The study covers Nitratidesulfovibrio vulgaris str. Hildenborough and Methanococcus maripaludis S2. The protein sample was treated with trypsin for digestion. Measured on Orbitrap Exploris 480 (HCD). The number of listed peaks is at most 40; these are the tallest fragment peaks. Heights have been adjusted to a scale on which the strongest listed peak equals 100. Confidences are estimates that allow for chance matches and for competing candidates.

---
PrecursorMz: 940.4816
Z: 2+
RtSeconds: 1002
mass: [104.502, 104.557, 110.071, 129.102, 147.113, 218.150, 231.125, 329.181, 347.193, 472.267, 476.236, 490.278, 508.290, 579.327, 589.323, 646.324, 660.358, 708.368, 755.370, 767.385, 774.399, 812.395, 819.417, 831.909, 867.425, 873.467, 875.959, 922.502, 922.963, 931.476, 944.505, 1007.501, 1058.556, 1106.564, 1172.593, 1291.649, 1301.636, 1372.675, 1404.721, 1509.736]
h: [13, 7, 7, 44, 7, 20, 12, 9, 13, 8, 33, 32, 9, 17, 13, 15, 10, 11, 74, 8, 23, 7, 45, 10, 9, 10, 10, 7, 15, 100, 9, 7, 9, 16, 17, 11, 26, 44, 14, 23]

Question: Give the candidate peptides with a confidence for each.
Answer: EIKHAENNAVNAIEEAK (99%)

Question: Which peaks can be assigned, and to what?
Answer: 931.476 -> p-H2O++, 755.370 -> y14++, 819.417 -> y15++, 1372.675 -> y13, 129.102 -> y1-H2O, 476.236 -> y4, 490.278 -> b4-H2O, 1301.636 -> y12, 774.399 -> y7, 1509.736 -> y14, 218.150 -> y2, 1172.593 -> y11, 579.327 -> b5, 1106.564 -> b10, 646.324 -> b12++, 1404.721 -> b13, 589.323 -> y5, 347.193 -> y3, 708.368 -> b6, 1291.649 -> b12, 873.467 -> y8, 831.909 -> b15++, 875.959 -> y16++, 660.358 -> y6, 329.181 -> y3-H2O, 508.290 -> b4, 867.425 -> b16++, 944.505 -> y9, 1058.556 -> y10, 767.385 -> b14++, 1007.501 -> b9, 147.113 -> y1, 110.071 -> imm(H)